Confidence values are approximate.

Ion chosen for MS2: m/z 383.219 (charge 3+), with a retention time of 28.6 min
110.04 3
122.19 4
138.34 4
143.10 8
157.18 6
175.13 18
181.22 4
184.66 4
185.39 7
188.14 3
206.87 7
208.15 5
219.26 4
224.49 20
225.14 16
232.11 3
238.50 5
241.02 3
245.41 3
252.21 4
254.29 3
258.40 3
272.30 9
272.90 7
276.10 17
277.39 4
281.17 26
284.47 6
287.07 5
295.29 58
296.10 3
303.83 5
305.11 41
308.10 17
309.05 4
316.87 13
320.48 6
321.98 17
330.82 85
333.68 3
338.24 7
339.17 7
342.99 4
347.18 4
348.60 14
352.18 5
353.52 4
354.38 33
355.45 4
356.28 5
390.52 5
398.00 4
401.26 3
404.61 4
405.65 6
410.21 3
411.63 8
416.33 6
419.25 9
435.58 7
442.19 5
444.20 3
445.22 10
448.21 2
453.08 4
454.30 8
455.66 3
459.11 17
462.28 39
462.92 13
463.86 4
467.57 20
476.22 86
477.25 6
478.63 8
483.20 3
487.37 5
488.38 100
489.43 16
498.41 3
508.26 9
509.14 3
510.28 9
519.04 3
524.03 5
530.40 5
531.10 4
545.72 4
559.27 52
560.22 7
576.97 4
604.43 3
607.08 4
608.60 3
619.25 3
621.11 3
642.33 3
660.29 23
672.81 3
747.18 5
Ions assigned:
y1: 175.13
y2: 276.10
y4: 488.38
y5: 559.27
y8^2: 462.28
y9^3: 354.38
b2: 225.14
b3: 339.17
b4: 476.22
b5^2: 295.29
b6: 660.29
b6^2: 330.82
b4-NH3: 459.11
imm(H): 110.04
b4 iso1: 477.25
y4 iso1: 489.43
y5 iso1: 560.22
Possible peptides:
1) SHNHLALVTR: 0.99
Mods: none
Chemical formula: C49H82N18O14
Calculated mass: 1146.6258 Da
Bonds covered: 8 of 9
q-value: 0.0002
Protein match: ADAMTS-like 5 (Adamtsl5, D3Z689)
Measured neutral mass: 1146.635 Da

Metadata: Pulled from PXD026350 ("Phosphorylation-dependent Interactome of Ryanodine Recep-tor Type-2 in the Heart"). The sample under study is from Mus musculus. Experimental condition: material: heart ventricle lysate. The proteins underwent trypsin digestion. Fragmentation by CID; spectra measured on LTQ Orbitrap Discovery. Expect fragment mass errors of up to 0.5 m/z.